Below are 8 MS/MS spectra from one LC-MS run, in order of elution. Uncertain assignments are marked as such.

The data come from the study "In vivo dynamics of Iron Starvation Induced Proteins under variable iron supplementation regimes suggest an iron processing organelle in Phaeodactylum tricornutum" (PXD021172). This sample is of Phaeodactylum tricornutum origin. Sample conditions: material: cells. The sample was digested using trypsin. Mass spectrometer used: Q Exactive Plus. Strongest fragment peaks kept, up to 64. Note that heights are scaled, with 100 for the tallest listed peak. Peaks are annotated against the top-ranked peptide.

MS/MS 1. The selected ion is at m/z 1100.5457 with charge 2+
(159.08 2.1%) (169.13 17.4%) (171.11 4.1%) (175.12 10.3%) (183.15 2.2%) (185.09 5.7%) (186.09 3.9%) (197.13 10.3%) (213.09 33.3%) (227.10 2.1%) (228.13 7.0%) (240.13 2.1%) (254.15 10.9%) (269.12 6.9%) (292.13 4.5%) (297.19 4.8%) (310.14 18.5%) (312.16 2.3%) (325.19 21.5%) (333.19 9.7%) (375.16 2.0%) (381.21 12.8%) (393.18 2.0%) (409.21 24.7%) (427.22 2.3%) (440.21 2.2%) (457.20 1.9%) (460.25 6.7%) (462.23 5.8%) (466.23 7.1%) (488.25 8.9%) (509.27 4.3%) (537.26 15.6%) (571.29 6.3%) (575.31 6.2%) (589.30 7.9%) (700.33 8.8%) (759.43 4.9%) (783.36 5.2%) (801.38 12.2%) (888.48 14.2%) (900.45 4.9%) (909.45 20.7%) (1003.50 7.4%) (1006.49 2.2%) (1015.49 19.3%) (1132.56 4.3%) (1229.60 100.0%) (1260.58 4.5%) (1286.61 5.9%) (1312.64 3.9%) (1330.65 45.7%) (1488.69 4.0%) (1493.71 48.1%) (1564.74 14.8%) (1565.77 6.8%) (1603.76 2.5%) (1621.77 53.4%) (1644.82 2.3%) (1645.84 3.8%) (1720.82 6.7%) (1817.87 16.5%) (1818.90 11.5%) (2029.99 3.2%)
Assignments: 1229.60: y(11)+ | 1621.77: y(15)+ | 1493.71: y(13)+ | 1330.65: y(12)+ | 213.09: internal PN[Deamidated] | 409.21: internal VPN[Deamidated]P | 325.19: internal PVGA | 909.45: y(17)++ | 1015.49: y(19)++ | 310.14: internal PN[Deamidated]P | 169.13: internal VP-CO | 1817.87: y(17)+ | 537.26: internal PN[Deamidated]PVGA | 1564.74: y(14)+ | 888.48: y(8)+ | 254.15: internal PVG | 197.13: internal VP | 175.12: y(1)+ | 333.19: y(3)+ | 488.25: internal PVGAY | 589.30: internal PVGAYT | 1003.50: y(9)+ | 466.23: internal PN[Deamidated]PVG | 228.13: internal VGA | 1720.82: y(16)+ | 575.31: y(5)+ | 462.23: y(4)+ | 185.09: internal PN[Deamidated]-CO | 759.43: y(7)+ | 900.45: y(17)-H2O++ | 292.13: internal GAY | 1132.56: y(10)+ | 171.11: b(2)+ | 1312.64: y(12)-H2O+ | 2029.99: y(19)+ | 1603.76: y(15)-H2O+ | 312.16: internal VPN[Deamidated] | 1006.49: y(19)-H2O++ | 159.08: internal SA | 227.10: internal PE | 393.18: internal GAYT
Best candidate: AVPN[Deamidated]PVGAYTPEDEALLESAR (0.95)
Modifications: deamidation on N4 | Formula: C96H150N24O35 | Calculated monoisotopic mass: 2199.0695 Da | Error: +3.3 ppm | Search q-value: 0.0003 | Order taken from the database: A1-V2, P3-N4, A15-L16, S19-A20

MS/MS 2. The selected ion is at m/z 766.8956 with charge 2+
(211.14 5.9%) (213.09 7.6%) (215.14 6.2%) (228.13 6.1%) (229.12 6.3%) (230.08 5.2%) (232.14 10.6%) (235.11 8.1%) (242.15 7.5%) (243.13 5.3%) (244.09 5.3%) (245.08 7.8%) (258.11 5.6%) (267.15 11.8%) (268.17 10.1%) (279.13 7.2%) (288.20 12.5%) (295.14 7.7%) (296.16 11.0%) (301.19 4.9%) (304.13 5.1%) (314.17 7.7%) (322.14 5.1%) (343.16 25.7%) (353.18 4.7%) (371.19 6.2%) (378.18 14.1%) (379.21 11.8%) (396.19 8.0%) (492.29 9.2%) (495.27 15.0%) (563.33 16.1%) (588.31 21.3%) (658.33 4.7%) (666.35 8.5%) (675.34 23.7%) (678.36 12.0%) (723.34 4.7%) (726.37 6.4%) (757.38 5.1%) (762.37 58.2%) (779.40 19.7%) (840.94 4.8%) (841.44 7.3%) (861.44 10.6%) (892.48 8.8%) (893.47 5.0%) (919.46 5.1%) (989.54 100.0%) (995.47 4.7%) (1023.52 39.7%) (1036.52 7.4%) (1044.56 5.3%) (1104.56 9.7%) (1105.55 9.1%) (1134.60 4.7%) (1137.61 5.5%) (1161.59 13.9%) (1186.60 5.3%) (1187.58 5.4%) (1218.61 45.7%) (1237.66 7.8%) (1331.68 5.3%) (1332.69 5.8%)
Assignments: 989.54: y(9)+ | 762.37: y(7)-NH3+ | 1218.61: y(12)+ | 343.16: internal IGGD | 779.40: y(7)+ | 563.33: y(5)+ | 495.27: y(9)++ | 1161.59: y(11)+ | 678.36: y(6)+ | 379.21: y(3)+ | 296.16: b(3)-H2O+ | 232.14: y(2)+ | 1104.56: y(10)+ | 492.29: y(4)+ | 892.48: y(8)+ | 666.35: y(13)++ | 314.17: b(3)+ | 213.09: internal DP | 242.15: internal AIG | 371.19: b(4)+ | 215.14: internal LT | 228.13: internal IGG | 211.14: internal PL | 1332.69: y(13)+ M+1 | 1331.68: y(13)+ | 230.08: internal GGD | 757.38: parent-H2O++ | 353.18: b(4)-H2O+
Best candidate: EAIGGDPLTDALFGR with an M+1 precursor (0.99)
Modifications: none | Formula: C67H106N18O23 | Calculated monoisotopic mass: 1530.7678 Da | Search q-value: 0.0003 | Order taken from the database: E1-A2, G14-R15

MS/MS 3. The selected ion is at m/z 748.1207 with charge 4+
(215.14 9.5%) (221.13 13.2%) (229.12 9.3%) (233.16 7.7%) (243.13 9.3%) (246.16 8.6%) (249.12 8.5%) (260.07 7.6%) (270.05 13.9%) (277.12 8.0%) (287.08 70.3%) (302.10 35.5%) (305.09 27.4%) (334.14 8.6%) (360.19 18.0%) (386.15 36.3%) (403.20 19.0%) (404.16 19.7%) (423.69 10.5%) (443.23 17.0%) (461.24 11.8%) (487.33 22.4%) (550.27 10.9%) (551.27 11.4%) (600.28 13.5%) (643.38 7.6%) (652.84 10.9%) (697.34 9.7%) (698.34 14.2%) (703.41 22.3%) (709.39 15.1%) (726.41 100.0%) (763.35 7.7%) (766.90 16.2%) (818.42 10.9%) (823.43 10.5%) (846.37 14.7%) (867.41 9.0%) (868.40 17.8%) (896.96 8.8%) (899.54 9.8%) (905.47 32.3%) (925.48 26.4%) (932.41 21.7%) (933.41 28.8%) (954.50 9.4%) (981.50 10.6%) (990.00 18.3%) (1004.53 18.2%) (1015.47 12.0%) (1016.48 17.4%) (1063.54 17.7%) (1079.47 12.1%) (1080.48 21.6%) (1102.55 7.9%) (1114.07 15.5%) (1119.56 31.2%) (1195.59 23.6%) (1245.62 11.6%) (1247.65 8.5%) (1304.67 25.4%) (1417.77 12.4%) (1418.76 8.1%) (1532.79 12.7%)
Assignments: 287.08: b(2)-H2O+ | 386.15: b(3)-H2O+ | 905.47: y(8)+ | 1119.56: y(10)+ | 305.09: b(2)+ | 925.48: y(17)++ | 1304.67: y(12)+ | 1195.59: y(21)++ | 487.33: y(4)+ | 703.41: y(6)+ | 404.16: b(3)+ | 990.00: y(18)++ | 1004.53: y(9)+ | 360.19: internal PVY | 1063.54: y(19)++ | 766.90: y(14)++ | 1114.07: y(20)++ | 709.39: y(13)++ | 846.37: b(7)-H2O+ | 600.28: b(5)+ | 221.13: internal TF-CO | 1532.79: y(14)+ | 1417.77: y(13)+ | 461.24: internal PVYT | 551.27: y(10)-H2O++ | 818.42: y(7)+ | 652.84: y(12)++ | 981.50: y(18)-NH3++ | 823.43: y(15)++ | 229.12: internal LD | 896.96: y(16)++ | 334.14: internal FEG | 246.16: y(2)+ | 249.12: internal TF | 1247.65: y(11)+ | 277.12: internal FE | 763.35: b(6)+
Best candidate: [Carbamidomethyl]-C[Carbamidomethyl]SVPVYTFEGFLDLGKDVSDTDLKAR (0.75) or something else (0.25)

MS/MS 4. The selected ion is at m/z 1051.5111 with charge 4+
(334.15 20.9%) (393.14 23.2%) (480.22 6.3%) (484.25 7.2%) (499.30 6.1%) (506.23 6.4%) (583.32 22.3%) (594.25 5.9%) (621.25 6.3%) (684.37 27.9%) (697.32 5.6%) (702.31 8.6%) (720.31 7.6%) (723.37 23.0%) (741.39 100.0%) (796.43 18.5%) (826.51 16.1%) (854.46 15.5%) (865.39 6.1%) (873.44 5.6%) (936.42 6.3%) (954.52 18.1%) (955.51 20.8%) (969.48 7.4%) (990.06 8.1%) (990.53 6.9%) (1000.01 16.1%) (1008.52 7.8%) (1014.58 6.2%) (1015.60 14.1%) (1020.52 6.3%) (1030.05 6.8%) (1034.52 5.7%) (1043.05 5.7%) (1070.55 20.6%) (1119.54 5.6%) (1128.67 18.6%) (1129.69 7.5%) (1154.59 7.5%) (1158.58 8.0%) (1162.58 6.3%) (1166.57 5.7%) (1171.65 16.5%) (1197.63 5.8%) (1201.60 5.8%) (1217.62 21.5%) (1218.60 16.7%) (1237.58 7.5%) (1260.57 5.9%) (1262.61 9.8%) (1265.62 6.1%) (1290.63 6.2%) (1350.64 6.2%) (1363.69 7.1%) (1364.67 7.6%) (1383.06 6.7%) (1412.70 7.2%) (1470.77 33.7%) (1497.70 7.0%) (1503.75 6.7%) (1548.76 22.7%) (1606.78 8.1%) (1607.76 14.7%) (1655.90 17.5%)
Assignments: 741.39: y(7)+ | 684.37: y(6)+ | 393.14: b(4)+ | 723.37: y(7)-H2O+ | 1548.76: y(14)+ | 583.32: y(5)+ | 1217.62: y(11)+ | 955.51: y(9)+ | 1070.55: y(10)+ | 854.46: y(8)+ | 702.31: b(7)-H2O+ | 1008.52: y(19)-NH3++ | 720.31: b(7)+ | 484.25: y(4)+ | 1363.69: y(37)+++ | 506.23: b(5)+ | 621.25: b(6)+ | 936.42: b(17)++ | 594.25: internal PAYFD
Best candidate: GGYDLDVSELFDGNNKFIADKLAGDPAYFDTLGTVH[Oxidation]SPK (0.30) or GGYDLDVSELFDGNNKFIADKLAGDPAYFDTLGTVHSP[Oxidation]K (0.05) or something else (0.65)

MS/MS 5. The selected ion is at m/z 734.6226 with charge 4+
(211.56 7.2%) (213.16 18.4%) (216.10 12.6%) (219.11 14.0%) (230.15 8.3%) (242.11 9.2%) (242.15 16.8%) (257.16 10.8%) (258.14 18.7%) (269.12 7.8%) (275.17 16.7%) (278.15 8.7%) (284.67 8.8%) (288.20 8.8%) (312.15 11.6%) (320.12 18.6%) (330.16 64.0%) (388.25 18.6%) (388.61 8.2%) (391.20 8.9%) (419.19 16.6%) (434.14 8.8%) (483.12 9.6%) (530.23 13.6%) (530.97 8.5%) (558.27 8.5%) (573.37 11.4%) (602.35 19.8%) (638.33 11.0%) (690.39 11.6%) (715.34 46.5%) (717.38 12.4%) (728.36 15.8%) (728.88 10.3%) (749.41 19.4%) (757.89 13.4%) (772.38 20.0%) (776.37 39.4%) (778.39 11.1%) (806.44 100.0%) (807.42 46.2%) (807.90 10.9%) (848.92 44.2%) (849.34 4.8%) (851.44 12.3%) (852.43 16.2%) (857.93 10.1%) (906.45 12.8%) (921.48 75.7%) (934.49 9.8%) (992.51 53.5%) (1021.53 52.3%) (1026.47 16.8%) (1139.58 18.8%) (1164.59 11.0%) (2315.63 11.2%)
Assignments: 806.44: y(7)+ | 1021.53: y(9)+ | 715.34: b(12)++ | 848.92: b(15)-H2O++ | 602.35: y(5)+ | 749.41: y(6)+ | 258.14: y(2)-NH3+ | 320.12: internal GFD | 388.25: y(3)+ | 275.17: y(2)+ | 419.19: internal GFDV | 638.33: b(6)+ | 257.16: y(2)-H2O+ | 857.93: b(15)++ | 934.49: y(8)+ | 242.11: b(3)+
Best candidate: SPGPWIDYLRDEIATAQSQGFDVLQK with an M+1 precursor (0.90)
Modifications: none | Formula: C132H200N34O42 | Calculated monoisotopic mass: 2933.4559 Da | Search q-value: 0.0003 | Order taken from the database: S1-G3, P4-I6, D7-E12, I13-T15, A16-Q17, D22-V23, Q25-K26

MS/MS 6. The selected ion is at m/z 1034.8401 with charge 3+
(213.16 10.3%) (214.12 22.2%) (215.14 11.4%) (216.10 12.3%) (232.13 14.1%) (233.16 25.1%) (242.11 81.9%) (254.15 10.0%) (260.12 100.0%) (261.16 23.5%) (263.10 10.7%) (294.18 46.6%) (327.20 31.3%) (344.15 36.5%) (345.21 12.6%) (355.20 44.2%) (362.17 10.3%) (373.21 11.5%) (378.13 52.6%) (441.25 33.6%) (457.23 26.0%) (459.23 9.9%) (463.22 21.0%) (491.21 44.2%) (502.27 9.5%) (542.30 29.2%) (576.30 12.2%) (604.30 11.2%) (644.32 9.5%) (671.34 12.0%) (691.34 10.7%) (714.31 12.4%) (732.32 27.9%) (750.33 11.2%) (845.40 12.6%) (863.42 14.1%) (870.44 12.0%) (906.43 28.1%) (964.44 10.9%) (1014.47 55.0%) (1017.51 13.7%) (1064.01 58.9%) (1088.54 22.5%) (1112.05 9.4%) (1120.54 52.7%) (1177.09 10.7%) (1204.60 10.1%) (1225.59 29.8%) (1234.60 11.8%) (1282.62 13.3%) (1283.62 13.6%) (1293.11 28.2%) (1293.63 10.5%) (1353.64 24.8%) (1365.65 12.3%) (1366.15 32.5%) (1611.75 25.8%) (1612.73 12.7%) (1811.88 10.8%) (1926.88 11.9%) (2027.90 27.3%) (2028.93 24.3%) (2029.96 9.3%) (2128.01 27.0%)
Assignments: 260.12: b(3)+ | 242.11: b(3)-H2O+ | 1064.01: y(18)++ | 1014.47: y(17)++ | 1120.54: y(19)++ | 378.13: internal FDD | 294.18: y(2)+ | 355.20: b(4)-H2O+ | 344.15: internal DDI | 441.25: y(3)+ | 1366.15: y(23)++ M+1 | 1225.59: y(21)-H2O++ | 542.30: y(4)+ | 906.43: y(15)++ | 732.32: b(7)-H2O+ | 2027.90: y(17)+ | 457.23: internal DDII | 1611.75: y(13)+ | 233.16: internal LF-CO | 1353.64: y(11)+ | 261.16: internal LF | 1088.54: y(9)+ | 863.42: b(8)+ | 232.13: a(3)+ | 1017.51: y(8)+ | 1283.62: y(22)-NH3++ | 1282.62: y(10)+ | 345.21: a(4)+ | 845.40: b(8)-H2O+ | 1365.65: y(23)++ | 870.44: y(7)+ | 671.34: y(5)+ | 1926.88: y(16)+ | 1234.60: y(21)++ | 373.21: b(4)+ | 215.14: internal TL | 750.33: b(7)+ | 1811.88: y(15)+ | 263.10: internal FD | 1177.09: y(20)++ | 213.16: internal IV | 502.27: b(5)-H2O+ | 1112.05: y(19)-NH3++
Best candidate: TGTLFDDIIVTDSLEEAH[Carbamidomethyl]AFAQETFFK (0.80) or something else (0.20)

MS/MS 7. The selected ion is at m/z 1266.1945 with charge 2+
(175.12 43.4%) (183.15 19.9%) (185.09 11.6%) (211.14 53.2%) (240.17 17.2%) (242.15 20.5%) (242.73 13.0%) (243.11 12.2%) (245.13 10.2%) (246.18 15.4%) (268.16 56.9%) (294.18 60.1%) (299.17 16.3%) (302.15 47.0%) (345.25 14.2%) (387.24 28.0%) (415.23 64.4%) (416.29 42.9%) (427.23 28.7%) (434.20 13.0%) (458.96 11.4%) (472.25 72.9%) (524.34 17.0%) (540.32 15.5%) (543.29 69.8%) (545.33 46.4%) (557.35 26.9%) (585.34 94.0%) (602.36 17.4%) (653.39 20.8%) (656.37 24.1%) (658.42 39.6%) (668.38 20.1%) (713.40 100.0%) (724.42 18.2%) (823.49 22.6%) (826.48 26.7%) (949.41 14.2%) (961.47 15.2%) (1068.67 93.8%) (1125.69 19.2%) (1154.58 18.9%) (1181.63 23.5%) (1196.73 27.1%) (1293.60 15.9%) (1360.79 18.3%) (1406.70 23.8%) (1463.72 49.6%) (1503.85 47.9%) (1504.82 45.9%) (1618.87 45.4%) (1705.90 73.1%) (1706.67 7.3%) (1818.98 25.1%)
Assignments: 713.40: b(6)+ | 585.34: b(5)+ | 1068.67: y(10)+ | 1705.90: y(16)+ | 472.25: b(4)+ | 543.29: internal PFGLQ | 415.23: b(3)+ | 268.16: b(2)+ | 211.14: internal PL | 1463.72: b(13)+ | 1503.85: y(14)+ | 302.15: internal PFG | 545.33: y(5)+ | 1618.87: y(15)+ | 416.29: y(4)+ | 658.42: y(6)+ | 387.24: a(3)+ | 1196.73: y(11)+ | 557.35: a(5)+ | 826.48: b(7)+ | 1818.98: y(17)+ | 653.39: internal PLTVLE | 242.15: internal LQ | 183.15: internal PL-CO | 1154.58: b(11)-H2O+ | 240.17: a(2)+ | 524.34: internal PLTVL | 299.17: internal GLQ | 246.18: y(2)+ | 345.25: y(3)+ | 245.13: internal PF
Best candidate: [Carbamidomethyl]-LPFGLQLSDGSYQPLTVLEAVVK (0.75) or something else (0.25)

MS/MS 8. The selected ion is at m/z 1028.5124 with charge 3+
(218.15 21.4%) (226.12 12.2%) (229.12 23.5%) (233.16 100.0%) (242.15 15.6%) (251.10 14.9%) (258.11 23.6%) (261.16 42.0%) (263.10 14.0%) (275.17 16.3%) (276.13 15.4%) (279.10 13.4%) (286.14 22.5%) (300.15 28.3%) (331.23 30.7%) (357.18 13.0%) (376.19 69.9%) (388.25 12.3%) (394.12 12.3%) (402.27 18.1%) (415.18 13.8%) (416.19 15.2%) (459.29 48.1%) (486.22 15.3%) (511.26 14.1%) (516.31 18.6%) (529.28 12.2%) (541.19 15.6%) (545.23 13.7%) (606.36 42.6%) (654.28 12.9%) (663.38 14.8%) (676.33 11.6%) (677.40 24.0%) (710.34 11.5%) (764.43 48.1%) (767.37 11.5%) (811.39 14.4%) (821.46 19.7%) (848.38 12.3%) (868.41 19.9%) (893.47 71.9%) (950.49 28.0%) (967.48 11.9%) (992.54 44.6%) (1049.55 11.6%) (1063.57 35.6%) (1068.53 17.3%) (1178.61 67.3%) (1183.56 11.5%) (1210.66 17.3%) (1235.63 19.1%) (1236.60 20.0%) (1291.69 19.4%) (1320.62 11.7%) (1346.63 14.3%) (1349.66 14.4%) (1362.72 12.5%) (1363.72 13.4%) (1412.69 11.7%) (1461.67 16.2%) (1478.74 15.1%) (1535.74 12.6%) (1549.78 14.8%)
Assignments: 233.16: a(2)+ | 893.47: y(9)+ | 376.19: b(3)+ | 1178.61: y(12)+ | 764.43: y(8)+ | 459.29: y(5)+ | 992.54: y(10)+ | 606.36: y(6)+ | 261.16: b(2)+ | 1063.57: y(11)+ | 331.23: y(3)+ | 300.15: internal DAI | 677.40: y(7)+ | 258.11: internal ADA | 229.12: internal ID | 286.14: internal VAD | 218.15: y(2)+ | 1291.69: y(13)+ | 402.27: y(4)+ | 541.19: internal FDYD | 242.15: internal GAL | 276.13: internal AFG | 251.10: internal DY-CO | 1349.66: b(11)+ | 263.10: internal FD | 415.18: internal DAID | 1363.72: y(14)+ M+1 | 279.10: internal DY | 357.18: internal VADA | 654.28: b(5)+ | 1535.74: b(13)+ | 1362.72: y(14)+ | 394.12: internal DYD
Best candidate: LFDYDTVTSH[Carbamidomethyl]LSVADAIDAVESAFGALAK (0.60) or something else (0.40)